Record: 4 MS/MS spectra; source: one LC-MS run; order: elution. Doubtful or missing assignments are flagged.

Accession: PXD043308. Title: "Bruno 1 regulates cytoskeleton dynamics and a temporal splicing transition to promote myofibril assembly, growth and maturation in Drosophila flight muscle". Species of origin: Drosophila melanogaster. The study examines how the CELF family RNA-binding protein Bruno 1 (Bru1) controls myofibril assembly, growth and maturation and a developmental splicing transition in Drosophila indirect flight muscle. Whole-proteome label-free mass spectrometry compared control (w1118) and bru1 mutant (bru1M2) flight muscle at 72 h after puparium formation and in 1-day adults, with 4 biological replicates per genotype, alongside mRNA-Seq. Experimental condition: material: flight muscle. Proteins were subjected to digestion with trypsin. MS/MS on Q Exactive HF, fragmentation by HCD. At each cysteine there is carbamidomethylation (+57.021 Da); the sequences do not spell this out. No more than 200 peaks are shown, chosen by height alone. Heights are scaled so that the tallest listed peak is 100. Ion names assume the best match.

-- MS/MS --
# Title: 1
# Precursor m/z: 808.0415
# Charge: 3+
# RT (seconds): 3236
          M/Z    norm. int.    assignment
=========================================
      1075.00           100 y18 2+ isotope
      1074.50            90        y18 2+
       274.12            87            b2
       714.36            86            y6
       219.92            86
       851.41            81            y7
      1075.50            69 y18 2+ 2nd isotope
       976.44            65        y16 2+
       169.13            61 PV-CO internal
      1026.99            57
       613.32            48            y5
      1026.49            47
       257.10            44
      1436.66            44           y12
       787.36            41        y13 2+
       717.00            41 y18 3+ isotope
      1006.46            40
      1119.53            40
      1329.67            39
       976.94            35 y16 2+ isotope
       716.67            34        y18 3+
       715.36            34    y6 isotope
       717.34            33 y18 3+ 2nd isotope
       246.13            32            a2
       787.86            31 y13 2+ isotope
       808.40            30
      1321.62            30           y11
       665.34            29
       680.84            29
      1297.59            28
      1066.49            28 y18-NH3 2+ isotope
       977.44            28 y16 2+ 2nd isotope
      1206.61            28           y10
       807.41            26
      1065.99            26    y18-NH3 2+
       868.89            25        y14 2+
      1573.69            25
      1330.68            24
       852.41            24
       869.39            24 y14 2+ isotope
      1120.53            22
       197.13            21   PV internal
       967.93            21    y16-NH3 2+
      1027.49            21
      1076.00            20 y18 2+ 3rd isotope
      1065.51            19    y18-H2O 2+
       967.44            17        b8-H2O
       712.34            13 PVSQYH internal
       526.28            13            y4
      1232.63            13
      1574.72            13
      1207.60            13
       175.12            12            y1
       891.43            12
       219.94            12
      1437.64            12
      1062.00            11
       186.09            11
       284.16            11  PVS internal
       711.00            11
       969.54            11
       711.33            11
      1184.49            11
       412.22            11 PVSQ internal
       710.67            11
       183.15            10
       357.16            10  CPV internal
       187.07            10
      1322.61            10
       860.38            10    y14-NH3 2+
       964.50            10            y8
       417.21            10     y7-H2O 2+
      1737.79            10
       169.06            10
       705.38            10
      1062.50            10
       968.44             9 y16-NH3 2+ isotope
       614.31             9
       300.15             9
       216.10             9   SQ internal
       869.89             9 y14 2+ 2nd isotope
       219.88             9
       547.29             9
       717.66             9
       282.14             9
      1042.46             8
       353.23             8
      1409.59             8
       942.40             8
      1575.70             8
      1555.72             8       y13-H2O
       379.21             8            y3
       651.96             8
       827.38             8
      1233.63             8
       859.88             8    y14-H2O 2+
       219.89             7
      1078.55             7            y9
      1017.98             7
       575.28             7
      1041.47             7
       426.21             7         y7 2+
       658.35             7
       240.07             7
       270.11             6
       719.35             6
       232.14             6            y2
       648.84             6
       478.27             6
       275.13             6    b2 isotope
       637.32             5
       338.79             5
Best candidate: LCPVSQYHDDQNLHTSFFGR via the M+1 peak (confidence 0.99)
Modifications: only the fixed ones

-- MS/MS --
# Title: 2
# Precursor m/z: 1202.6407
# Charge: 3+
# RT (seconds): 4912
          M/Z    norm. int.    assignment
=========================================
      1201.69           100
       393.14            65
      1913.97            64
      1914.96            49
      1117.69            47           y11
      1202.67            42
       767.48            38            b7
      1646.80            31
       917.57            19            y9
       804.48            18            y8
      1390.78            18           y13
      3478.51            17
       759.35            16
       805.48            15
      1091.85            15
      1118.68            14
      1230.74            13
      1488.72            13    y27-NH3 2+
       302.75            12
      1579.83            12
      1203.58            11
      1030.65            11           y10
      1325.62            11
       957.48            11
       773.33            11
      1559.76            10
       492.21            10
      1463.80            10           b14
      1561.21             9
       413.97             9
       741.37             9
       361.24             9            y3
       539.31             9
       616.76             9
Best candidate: SPITLVRPAEASLQDIDEDYCISLLTSGVVTLK via the M+2 peak (confidence 0.85)
Modifications: only the fixed ones

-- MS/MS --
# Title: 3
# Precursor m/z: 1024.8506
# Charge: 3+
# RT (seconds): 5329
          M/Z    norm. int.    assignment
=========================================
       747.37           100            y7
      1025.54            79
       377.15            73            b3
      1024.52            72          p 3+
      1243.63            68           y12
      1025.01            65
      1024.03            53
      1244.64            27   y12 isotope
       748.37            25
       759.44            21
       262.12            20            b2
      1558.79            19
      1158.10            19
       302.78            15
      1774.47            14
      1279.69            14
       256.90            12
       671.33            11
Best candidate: FNDFAYFSLFNVLHLPATQVPMGLDSK via the M+1 peak (confidence 0.45); else FNDFAYFSLFN(deam)VLHLPATQVPMGLDSK (confidence 0.15)

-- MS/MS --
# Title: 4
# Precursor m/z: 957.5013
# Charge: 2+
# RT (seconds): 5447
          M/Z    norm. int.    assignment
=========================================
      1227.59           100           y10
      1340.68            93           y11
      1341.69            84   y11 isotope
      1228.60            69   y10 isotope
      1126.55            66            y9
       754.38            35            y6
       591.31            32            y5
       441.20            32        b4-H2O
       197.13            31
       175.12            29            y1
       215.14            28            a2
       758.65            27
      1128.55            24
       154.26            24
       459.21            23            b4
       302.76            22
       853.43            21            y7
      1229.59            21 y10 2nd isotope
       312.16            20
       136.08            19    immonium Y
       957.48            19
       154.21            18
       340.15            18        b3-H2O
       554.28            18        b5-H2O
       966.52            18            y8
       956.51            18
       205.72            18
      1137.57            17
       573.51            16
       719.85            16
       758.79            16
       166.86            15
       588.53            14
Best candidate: EIDTLLTCLVYSITDR via the M+2 peak (confidence 0.90)
Modifications: only the fixed ones